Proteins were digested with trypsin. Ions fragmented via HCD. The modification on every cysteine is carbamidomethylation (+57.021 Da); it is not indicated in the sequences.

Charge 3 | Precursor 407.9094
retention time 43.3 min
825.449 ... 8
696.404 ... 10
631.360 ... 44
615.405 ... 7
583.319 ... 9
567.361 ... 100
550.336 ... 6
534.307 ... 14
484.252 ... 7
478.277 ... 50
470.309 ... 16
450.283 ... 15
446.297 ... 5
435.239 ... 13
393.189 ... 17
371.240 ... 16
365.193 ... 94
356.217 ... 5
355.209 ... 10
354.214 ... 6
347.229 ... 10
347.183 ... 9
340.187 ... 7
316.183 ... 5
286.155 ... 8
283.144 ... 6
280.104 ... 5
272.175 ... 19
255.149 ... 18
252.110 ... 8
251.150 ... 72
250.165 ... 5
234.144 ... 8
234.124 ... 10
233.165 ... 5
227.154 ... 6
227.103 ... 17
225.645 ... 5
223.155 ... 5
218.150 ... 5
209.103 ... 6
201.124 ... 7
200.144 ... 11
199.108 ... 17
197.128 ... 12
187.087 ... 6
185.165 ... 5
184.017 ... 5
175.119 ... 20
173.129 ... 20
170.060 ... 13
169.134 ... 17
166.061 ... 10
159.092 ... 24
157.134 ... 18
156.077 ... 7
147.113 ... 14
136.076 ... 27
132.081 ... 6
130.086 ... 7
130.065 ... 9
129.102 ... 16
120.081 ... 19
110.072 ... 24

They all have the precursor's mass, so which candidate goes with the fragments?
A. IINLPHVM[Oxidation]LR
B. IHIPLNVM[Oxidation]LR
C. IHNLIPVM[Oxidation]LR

Best fit: C
Matched b and y ions: 3 for A, 4 for B and 8 for C.

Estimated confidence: 0.99
Assigned peaks:
175.119 y1
435.239 y3
534.307 y4
631.360 y5
316.183 y5++
251.150 b2
365.193 b3
478.277 b4
371.240 y3-CH4SO
470.309 y4-CH4SO
567.361 y5-CH4SO
347.183 b3-H2O
223.155 a2
450.283 a4
110.072 H immonium
Probably co-isolated: WLPELVEHAK [z=3] - y1 147.113, y2 218.150, y3 355.209, y4 484.252, y5 583.319, y6 696.404, y7 825.449